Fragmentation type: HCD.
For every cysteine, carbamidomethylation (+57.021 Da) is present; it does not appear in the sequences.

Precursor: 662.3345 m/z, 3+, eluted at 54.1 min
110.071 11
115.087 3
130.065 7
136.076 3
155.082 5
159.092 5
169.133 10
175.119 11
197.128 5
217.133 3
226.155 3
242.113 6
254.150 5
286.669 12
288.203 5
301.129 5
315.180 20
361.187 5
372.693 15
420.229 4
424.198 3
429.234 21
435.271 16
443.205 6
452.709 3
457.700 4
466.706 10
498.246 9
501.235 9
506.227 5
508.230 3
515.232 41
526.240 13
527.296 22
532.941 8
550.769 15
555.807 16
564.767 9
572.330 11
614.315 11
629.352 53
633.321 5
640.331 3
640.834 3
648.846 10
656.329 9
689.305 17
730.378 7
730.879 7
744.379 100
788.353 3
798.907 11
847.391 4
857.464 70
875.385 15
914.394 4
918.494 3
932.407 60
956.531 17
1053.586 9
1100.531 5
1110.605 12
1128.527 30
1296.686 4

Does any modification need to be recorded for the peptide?
Modifications to report: none.

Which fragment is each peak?
175.119 y1
288.203 y2
435.271 y3
572.330 y4
286.669 y4^2
629.352 y5
315.180 y5^2
744.379 y6
372.693 y6^2
857.464 y7
429.234 y7^2
956.531 y8
1053.586 y9
527.296 y9^2
1110.605 y10
555.807 y10^2
1296.686 y11
648.846 y11^2
730.378 y12^2
798.907 y13^2
614.315 y15^3
633.321 y16^3
242.113 b3
526.240 b5
689.305 b6
875.385 b7
932.407 b8
466.706 b8^2
515.232 b9^2
1128.527 b10
564.767 b10^2
420.229 y7-H2O^2
640.331 y11-NH3^2
508.230 b5-H2O
914.394 b8-H2O
457.700 b8-H2O^2
506.227 b9-H2O^2
498.246 a5
847.391 a7
1100.531 a10
656.329 prec-H2O^3
155.082 int(GP)
169.133 int(PV-CO)
197.128 int(PV)
254.150 int(GPV)
301.129 int(HY)
788.353 int(PFHYWG)
110.071 imm. H
136.076 imm. Y
159.092 imm. W
640.834 y11-NH3^2+i
730.879 y12^2+i

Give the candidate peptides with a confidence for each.
SGPFHYWGPVIDGHFLR
Match probability: 99%
Next best: -